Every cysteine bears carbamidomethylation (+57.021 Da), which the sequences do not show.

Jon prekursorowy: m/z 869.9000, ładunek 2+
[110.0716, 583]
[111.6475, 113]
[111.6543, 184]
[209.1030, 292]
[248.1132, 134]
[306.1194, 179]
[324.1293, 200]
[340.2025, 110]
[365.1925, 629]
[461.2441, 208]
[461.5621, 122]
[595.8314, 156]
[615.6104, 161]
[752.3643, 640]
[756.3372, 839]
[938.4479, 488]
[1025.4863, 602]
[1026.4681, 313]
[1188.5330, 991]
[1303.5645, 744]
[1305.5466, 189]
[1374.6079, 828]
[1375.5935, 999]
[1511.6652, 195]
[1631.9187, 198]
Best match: VQHADYSWYQAGSAR
ID confidence: very high
Alternatives: none close
Modifications: none
Chemical formula: C77H107N23O24
Theoretical neutral mass: 1737.7859 Da
Error: -0.3 ppm
Matched intensity: 72%
Cleavages seen: 8 of 14
From protein: Immunoglobulin superfamily member 8 (IGSF8, Q969P0)
Residues whose order the peaks leave open: V1-Q2, Y9-Q10, A11-R15
Ions assigned:
1188.53 y10
756.34 y13++
1374.61 y12
1303.56 y11
752.36 y7
365.19 b3
1025.49 y9
110.07 imm. H
938.45 y8
209.10 int. HA
461.24 y5
324.13 int. HAD
1511.67 y13

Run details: The sample was sourced from Homo sapiens. Note that fragmentation was by HCD.